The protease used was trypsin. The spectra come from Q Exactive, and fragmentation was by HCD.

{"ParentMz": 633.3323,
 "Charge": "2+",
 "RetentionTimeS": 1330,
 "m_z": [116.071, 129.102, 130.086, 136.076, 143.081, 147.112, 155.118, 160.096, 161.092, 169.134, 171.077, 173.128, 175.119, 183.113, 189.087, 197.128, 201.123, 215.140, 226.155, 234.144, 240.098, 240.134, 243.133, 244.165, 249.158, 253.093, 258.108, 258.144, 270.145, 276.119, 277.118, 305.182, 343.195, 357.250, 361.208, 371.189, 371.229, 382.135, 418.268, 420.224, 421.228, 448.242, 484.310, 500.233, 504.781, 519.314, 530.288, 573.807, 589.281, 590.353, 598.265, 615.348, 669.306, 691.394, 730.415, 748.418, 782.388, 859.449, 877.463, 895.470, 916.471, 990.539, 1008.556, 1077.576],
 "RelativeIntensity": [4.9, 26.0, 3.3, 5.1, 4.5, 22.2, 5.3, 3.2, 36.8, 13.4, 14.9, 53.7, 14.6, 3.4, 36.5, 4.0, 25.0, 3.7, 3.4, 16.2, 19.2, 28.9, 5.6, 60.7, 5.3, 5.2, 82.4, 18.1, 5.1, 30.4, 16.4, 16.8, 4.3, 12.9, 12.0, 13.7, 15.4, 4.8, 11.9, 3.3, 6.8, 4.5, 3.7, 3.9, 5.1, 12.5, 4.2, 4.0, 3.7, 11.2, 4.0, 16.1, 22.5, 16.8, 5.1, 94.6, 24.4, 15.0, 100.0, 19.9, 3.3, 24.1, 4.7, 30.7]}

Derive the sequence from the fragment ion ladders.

Precursor at m/z 633.3323 and 2+, hence neutral mass 1264.650 Da.

Stepping through the y ions from the C-terminus, beginning from water plus a proton (19.018):
y1 147.112: +128.094 = K
y2 234.144: +87.032 = S
y3 305.182: +71.038 = A
y4 418.268: +113.086 = L/I
y5 519.314: +101.046 = T
y6 590.353: +71.039 = A
y7 691.394: +101.041 = T
y8 748.418: +57.024 = G
y9 877.463: +129.045 = E
y10 990.539: +113.076 = L/I
y11 1077.576: +87.037 = S
Whole peptide (MH+) minus the last y ion: 188.08 = a gap, perhaps G + M, or S + T

The b series goes from the N-terminus, and its starting value is a proton (1.007):
b2 189.087: +188.080 = a gap, perhaps G + M, or S + T
b3 276.119: +87.032 = S

These steps get as far as [gap 188.080]SLEGTATLASK, leaving the gaps open. Read L as L or I.

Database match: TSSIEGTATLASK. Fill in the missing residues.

The gap of 188.080 is TS, calculated 188.080.
The peptide's calculated mass is 1264.651 Da.

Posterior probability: 0.99
Fragment assignments: y9 = 877.46; y8 = 748.42; b3-H2O = 258.11; SI-CO internal = 173.13; a2 = 161.09; b2 = 189.09; y11 = 1077.58; b3 = 276.12; y1-H2O = 129.10; SI internal = 201.12; y10 = 990.54; y1 = 147.11; y7 = 691.39; y3 = 305.18; y2 = 234.14; y9-H2O = 859.45; b2-H2O = 171.08; b4-H2O = 371.19; y5 = 519.31; y4 = 418.27; y6 = 590.35; IE internal = 243.13; y8-H2O = 730.42; y11-H2O++ = 530.29; TL-H2O internal = 197.13; y12-H2O++ = 573.81; b5-H2O = 500.23; TL internal = 215.14; SI-H2O internal = 183.11; y1-NH3 = 130.09
Probably mixed in: GTVIIIANHGDR, 2+, precursor 633.35. Ions: y1 = 175.12; b3 = 258.14; b4 = 371.23; b5 = 484.31; y5 = 598.27; y6 = 669.31; y7 = 782.39; y8 = 895.47; y9 = 1008.56